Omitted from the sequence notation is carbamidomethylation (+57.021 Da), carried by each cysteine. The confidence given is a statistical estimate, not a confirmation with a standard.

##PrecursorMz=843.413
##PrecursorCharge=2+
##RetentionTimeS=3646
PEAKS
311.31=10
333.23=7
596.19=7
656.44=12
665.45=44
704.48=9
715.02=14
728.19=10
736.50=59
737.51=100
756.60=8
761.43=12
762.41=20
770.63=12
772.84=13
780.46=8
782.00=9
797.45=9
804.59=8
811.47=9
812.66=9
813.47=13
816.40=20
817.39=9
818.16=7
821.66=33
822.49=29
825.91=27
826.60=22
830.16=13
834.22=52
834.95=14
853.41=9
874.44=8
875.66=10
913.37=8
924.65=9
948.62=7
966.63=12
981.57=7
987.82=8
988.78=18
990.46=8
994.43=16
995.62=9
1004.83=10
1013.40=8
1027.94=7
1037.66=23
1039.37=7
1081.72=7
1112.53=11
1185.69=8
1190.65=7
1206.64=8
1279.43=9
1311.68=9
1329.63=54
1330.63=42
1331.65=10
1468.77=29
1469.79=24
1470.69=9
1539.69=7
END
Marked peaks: no assignments
Peptide matches: unknown

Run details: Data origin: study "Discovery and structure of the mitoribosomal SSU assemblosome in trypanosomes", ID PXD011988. The specimen is from Trypanosoma brucei brucei TREU927. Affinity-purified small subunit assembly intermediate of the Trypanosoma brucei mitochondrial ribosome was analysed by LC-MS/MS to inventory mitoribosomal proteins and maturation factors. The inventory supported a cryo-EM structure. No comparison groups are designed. Conditions of this sample: strain: TREU927; material: affinity-purified mitoribosomal small subunit assembly intermediate. Protein cleavage by trypsin. Instrument used: LTQ Orbitrap Elite. MS2 resolution: low (0.5 m/z tolerance).